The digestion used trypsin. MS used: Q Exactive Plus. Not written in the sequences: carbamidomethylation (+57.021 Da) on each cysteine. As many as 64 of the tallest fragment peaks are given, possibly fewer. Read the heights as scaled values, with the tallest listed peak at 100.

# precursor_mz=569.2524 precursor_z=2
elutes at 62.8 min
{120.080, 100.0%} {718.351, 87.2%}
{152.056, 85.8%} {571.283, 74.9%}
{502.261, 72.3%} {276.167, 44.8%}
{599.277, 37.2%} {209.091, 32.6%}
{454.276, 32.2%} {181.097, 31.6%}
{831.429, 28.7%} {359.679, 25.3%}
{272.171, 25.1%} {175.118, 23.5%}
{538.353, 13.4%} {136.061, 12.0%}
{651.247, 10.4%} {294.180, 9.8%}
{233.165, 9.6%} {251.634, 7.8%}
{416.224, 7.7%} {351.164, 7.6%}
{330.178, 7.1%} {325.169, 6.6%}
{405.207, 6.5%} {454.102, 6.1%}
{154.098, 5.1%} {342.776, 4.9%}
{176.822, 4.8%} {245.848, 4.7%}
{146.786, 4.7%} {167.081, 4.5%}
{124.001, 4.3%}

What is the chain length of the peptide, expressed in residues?
Residue count: 9.

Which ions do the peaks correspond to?
y1	175.118
y2	276.167
y3	405.207
y4	502.261
y4 2+	251.634
b2	209.091
y5-H3PO4	571.283
y5-H2O	651.247
y6-H3PO4	718.351
y6-H3PO4 2+	359.679
y7-H3PO4	831.429
y7-H3PO4 2+	416.224
a2	181.097
a3	294.180
imm(F)	120.080

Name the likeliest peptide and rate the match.
(-17.03)-QPLFS(+79.97)PETR, 0.99

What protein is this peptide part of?
Protein FAM110A (FAM110A, Q9BQ89), residues 74 to 82.

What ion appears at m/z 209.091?
The ion b2 accounts for m/z 209.091: the first 2 residues (QP), charge 1+.

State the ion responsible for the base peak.
m/z 120.080 is identified as imm(F), representing the immonium ion of phenylalanine.

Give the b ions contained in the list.
b2.